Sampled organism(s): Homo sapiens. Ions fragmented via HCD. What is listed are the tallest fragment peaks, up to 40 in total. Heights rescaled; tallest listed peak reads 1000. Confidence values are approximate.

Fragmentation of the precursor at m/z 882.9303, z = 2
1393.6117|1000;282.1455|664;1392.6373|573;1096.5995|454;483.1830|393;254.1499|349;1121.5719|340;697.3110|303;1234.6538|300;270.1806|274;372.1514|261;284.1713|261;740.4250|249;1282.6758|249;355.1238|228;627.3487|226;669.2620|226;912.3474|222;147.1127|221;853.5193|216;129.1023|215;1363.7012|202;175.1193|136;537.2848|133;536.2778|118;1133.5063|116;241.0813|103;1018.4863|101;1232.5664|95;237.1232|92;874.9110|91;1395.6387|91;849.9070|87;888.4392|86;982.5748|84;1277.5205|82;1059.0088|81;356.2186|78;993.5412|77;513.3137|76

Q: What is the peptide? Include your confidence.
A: (-17.03)-QENQWNELLETLHK
Confidence: 99%

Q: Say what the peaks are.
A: y1-H2O at 129.1023, y1 at 147.1127, b2 at 241.0813, y2 at 284.1713, b3 at 355.1238, int ELL at 356.2186, int ENQ at 372.1514, b4 at 483.1830, y5 at 627.3487, b5 at 669.2620, y6 at 740.4250, y7 at 853.5193, b7 at 912.3474, y9 at 1096.5995, y10 at 1282.6758

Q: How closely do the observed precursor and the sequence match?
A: The calculated m/z is 882.9312, so the error is -1.0 ppm.

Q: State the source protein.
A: DENN domain-containing protein 1A (DENND1A, Q8TEH3), residues 124 to 137.

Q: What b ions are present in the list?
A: b2, b3, b4, b5 and b7.

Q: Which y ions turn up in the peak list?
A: y1, y2, y5, y6, y7, y9 and y10.